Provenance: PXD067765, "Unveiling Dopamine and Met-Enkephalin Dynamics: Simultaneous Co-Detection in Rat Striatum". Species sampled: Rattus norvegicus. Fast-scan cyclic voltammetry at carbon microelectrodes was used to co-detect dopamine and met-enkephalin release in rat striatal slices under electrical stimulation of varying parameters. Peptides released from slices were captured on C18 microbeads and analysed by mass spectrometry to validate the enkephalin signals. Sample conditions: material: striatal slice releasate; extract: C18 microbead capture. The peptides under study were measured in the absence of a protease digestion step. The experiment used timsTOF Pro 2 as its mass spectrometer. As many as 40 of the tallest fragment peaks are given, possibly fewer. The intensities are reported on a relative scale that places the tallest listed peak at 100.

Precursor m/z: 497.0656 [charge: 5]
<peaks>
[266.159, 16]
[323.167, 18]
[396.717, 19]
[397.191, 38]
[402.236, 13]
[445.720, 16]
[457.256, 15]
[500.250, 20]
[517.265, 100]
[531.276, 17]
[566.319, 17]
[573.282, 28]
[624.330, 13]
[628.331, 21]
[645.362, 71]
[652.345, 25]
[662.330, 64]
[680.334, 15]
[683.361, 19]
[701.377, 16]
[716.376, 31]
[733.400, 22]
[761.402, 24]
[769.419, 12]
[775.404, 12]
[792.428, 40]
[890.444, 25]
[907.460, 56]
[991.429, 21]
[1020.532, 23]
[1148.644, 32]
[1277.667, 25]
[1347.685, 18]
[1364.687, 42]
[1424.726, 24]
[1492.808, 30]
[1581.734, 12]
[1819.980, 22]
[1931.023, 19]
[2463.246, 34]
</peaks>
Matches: {"HKPGGGQVEVKSEKLDFKDRVQ": "99%"}
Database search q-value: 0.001
Residues the ladder does not order: H1-K2, P3-Q7, R20-Q22
Matched peaks: 402.236 (y(3)); 517.265 (y(4)); 645.362 (y(5)); 792.428 (y(6)); 396.717 (y(6) 2+); 907.460 (y(7)); 1020.532 (y(8)); 1148.644 (y(9)); 1277.667 (y(10)); 1364.687 (y(11)); 1492.808 (y(12)); 531.276 (y(13) 3+); 1819.980 (y(15)); 266.159 (b(2)); 662.330 (b(7)); 761.402 (b(8)); 890.444 (b(9)); 445.720 (b(9) 2+); 500.250 (y(4)-NH3); 628.331 (y(5)-NH3); 775.404 (y(6)-NH3); 566.319 (y(9)-NH3 2+); 1347.685 (y(11)-NH3); 1931.023 (y(16)-NH3); 733.400 (a(8))